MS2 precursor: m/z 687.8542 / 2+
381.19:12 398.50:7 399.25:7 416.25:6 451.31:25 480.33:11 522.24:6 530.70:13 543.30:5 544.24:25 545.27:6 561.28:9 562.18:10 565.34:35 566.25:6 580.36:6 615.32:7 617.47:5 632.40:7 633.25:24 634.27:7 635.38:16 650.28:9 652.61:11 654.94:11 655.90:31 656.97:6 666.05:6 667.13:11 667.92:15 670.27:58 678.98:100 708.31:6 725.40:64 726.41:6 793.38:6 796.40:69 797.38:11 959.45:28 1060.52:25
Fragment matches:
  416.25 b4+
  451.31 y1+
  480.33 y5++
  530.70 y6++
  561.28 b5-H2O+
  562.18 b5-NH3+
  565.34 y2+
  566.25 y2+ 13C
  580.36 y7++
  632.40 b6-H2O+
  633.25 b6-NH3+
  634.27 b6-NH3+ 13C
  650.28 b6+
  678.98 p-H2O++
  708.31 y3-NH3+
  725.40 y3+
  726.41 y3+ 13C
  793.38 b7-NH3+
  796.40 y4+
  797.38 y4+ 13C
  959.45 y5+
  1060.52 y6+
Best candidate: QSVTYAC(+57.02)NK(+304.21) (prob. 0.99)
PTMs: carbamidomethylation on C7 and a TMTpro tag on K9 | Theoretical neutral mass: 1373.6934 Da | Share of listed intensity explained: 66% | Bonds covered: 7 of 8 | From protein: Complement decay-accelerating factor (CD55, P08174) | Residues whose order the peaks leave open: Q1-S2

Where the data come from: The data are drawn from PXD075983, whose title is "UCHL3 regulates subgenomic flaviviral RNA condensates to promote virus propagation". The biological source of the sample is Homo sapiens. Sample conditions: strain: HEK293; material: streptavidin pulldown of cell lysate; extract: biotinylated proteins (BASU proximity labelling, streptavidin enrichment); mixed conditions: ZIKV sfRNA-BoxB or control RNA motif, Zika virus or mock infection. Proteolysis: trypsin. Instrument used: Q Exactive HF. Fragmentation used: CID. Fragment masses are of low resolution, good to about 0.5 m/z.